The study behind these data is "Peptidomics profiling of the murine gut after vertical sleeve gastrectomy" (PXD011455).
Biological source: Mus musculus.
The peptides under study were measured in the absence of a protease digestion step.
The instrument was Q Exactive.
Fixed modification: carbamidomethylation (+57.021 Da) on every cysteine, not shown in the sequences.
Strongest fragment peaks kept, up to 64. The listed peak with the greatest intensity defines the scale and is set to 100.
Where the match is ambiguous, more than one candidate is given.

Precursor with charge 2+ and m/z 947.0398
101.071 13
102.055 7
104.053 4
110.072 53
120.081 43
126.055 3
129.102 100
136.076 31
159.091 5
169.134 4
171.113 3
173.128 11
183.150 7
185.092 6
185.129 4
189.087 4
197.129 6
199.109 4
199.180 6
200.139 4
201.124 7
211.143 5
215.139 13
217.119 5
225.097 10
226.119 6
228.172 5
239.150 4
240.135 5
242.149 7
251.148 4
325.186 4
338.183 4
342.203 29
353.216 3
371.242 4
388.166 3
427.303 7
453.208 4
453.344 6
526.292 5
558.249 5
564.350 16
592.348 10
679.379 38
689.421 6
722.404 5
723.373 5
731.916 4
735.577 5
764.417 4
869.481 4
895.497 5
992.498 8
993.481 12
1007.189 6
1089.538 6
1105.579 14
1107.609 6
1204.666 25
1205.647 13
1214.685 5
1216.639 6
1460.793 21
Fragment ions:
110.072 → imm. H
679.379 → b_6
342.203 → b_3
1204.666 → b_11
1460.793 → b_13
564.350 → a_5
1105.579 → b_10
101.071 → imm. Q
592.348 → b_5
992.498 → b_9
201.124 → y_2-18
102.055 → imm. E
199.180 → a_2
689.421 → y_6
722.404 → b_13-17^2
1214.685 → y_11
453.208 → int(DLHS)
338.183 → int(LHS)
Potential peptides:
1) LIDLHSPSEIVKQITSI	0.90
Modified residues: none
Calculated mass: 1892.0619 Da
Error: +1.7 ppm
Matched intensity: 39%
Backbone bonds with an ion: 7 of 16
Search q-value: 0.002
Organism: Mus musculus
Precursor neutral mass: 1892.065 Da
Order not fixed by the main ion series: L1-D3, L4-H5, P7-E9, K12-Q13, I14-I17